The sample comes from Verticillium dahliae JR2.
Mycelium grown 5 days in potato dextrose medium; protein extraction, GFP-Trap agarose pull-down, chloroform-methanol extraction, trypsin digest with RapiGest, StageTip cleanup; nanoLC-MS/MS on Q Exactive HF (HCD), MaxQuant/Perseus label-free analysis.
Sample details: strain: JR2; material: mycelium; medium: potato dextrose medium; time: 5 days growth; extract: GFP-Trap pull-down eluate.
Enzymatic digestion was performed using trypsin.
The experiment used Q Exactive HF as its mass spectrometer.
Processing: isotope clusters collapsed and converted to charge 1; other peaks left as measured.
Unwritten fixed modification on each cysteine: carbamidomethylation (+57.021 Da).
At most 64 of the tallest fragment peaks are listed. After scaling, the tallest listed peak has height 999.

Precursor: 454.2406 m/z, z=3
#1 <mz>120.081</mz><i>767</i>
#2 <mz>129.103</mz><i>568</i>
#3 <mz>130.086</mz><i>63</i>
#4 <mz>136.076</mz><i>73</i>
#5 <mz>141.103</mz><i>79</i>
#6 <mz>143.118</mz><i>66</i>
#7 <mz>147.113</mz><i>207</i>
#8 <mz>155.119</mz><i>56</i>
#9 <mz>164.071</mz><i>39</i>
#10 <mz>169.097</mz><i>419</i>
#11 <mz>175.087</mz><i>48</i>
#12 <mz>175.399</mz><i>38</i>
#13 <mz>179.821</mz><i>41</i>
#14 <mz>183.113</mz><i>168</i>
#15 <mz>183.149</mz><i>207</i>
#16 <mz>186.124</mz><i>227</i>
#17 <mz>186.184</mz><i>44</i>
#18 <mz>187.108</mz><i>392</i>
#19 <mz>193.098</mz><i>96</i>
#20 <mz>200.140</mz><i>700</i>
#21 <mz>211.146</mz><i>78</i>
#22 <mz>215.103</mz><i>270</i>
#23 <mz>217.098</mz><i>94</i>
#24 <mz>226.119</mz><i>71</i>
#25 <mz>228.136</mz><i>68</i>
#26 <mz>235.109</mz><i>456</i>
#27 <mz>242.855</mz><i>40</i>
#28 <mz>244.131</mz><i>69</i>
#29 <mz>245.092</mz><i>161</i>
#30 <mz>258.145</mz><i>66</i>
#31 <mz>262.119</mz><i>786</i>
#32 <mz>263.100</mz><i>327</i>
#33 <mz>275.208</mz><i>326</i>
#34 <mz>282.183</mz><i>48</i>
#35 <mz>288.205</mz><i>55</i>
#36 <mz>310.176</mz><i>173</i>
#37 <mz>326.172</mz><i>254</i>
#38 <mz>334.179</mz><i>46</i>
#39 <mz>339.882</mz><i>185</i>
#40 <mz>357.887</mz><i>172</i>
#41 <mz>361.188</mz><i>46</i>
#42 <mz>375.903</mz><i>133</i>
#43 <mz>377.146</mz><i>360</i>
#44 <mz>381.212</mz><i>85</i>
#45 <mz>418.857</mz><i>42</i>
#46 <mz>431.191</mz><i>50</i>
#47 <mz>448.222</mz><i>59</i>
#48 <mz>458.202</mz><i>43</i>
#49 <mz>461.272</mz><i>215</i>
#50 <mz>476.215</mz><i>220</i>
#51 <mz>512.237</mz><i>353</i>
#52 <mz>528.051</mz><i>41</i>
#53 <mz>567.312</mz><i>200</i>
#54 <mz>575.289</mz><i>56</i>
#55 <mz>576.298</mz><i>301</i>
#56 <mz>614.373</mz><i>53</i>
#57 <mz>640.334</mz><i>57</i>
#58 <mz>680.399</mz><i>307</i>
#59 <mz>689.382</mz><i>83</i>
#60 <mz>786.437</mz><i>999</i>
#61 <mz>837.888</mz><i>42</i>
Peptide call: VDFNVPLDADKK
How sure: confident, 99%
Modified residues: none | Chemical formula: C61H97N15O20 | Theoretical neutral mass: 1359.7034 Da | Intensity explained: 48% | Cleavages seen: 8 of 11 | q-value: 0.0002 | Observed mass: 1359.700 Da
Annotated peaks:
120.081,imm. F
129.103,y1-H2O
130.086,y1-NH3
147.113,y1
187.108,a2
215.103,b2
275.208,y2
326.172,internal PLD
334.179,a3
361.188,internal FNV
377.146,internal DFN
448.222,a4
458.202,b4-H2O
461.272,y4
476.215,b4
512.237,internal PLDAD
575.289,b5
576.298,y5
640.334,internal PLDADK
689.382,y6
786.437,y7